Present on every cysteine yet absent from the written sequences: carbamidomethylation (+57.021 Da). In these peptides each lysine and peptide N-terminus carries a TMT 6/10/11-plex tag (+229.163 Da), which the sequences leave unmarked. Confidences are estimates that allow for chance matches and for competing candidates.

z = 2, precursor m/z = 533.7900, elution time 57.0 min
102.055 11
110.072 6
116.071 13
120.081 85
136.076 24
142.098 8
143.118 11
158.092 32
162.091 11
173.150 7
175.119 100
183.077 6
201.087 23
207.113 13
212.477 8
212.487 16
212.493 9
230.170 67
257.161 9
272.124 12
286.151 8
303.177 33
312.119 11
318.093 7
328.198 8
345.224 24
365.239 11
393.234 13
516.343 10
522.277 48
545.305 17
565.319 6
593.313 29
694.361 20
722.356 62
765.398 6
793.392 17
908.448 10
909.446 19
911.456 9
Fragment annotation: 175.12 y1 | 345.22 y3 | 545.31 y5 | 393.23 b1 | 522.28 b2 | 593.31 b3 | 722.36 b4 | 793.39 b5 | 158.09 y1-NH3 | 257.16 y2-NH3 | 328.20 y3-NH3 | 365.24 a1 | 565.32 a3 | 694.36 a4 | 765.40 a5 | 183.08 EA-H2O internal | 201.09 EA internal | 272.12 AEA internal | 102.06 imm(E) | 136.08 imm(Y) | 230.17 whole tag
First choice: YEAEAVR (confidence 99%)
Calculated mass: 1065.5658 Da; Error: -0.3 ppm; Matched intensity: 65%; Bonds covered: 6 of 6; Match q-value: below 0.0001; Order not fixed by the main ion series: none

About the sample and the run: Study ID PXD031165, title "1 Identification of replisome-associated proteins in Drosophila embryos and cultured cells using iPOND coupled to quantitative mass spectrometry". Sample species: Drosophila melanogaster. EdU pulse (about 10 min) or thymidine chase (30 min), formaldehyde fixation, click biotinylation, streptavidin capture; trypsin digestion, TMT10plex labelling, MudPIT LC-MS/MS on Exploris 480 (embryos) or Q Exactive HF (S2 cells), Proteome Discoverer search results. Conditions of this sample: material: whole embryos; time: 3-5 h after egg laying (post-MZT); extract: iPOND streptavidin pull-down of EdU-labelled nascent chromatin; multiplexed conditions: EdU pulse and thymidine chase replicates. The protein sample was treated with trypsin for digestion. Precursor fragmentation: HCD.